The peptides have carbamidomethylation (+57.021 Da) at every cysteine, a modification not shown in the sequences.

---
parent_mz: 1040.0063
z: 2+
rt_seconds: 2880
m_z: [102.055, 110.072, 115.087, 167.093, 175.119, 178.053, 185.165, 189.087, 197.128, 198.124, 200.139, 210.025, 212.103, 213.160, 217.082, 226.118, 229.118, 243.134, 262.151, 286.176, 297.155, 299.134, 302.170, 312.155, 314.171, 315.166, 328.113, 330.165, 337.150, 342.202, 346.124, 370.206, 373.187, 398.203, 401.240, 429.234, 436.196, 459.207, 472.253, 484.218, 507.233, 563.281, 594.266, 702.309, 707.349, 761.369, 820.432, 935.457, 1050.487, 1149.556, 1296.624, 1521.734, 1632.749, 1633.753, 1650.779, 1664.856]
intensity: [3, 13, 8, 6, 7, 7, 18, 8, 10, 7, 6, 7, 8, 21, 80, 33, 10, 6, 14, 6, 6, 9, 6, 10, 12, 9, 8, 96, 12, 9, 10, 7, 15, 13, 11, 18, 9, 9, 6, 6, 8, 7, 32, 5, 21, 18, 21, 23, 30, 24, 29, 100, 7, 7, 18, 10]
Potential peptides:
#1 SELVEPQFVDDIISATCR (very high, 99%)
PTMs: only the fixed ones
Formula: C89H143N23O32S
Monoisotopic mass: 2077.9990 Da
Cleavages seen: 14 of 17
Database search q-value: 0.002
Observed mass: 2077.998 Da
Order taken from the database: S1-E2, P6-Q7, T16-C17
Fragment matches: 102.06 -> imm. E, 175.12 -> y1, 185.17 -> int(LV-CO), 189.09 -> a2, 198.12 -> int(PQ-CO), 213.16 -> int(LV), 217.08 -> b2, 226.12 -> int(PQ), 229.12 -> int(VE), 243.13 -> int(EL), 302.17 -> a3, 312.16 -> b3-H2O, 330.17 -> b3, 342.20 -> int(ELV), 373.19 -> int(PQF), 401.24 -> a4, 429.23 -> b4, 436.20 -> y3, 472.25 -> int(PQFV), 507.23 -> y4, 594.27 -> y5, 702.31 -> int(PQFVDD), 707.35 -> y6, 761.37 -> y13 2+, 820.43 -> y7, 935.46 -> y8, 1050.49 -> y9, 1149.56 -> y10, 1296.62 -> y11, 1521.73 -> y13, 1633.75 -> y14-NH3, 1650.78 -> y14

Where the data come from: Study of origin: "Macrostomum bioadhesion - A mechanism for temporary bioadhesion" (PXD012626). Sample species: Macrostomum lignano. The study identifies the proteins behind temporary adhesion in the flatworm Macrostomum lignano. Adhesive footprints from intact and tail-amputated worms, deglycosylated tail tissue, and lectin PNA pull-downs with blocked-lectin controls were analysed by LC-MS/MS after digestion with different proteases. Sample conditions: strain: DV1; material: adhesive footprints. The protease used was trypsin. Acquisition details: instrument Q Exactive, fragmentation HCD.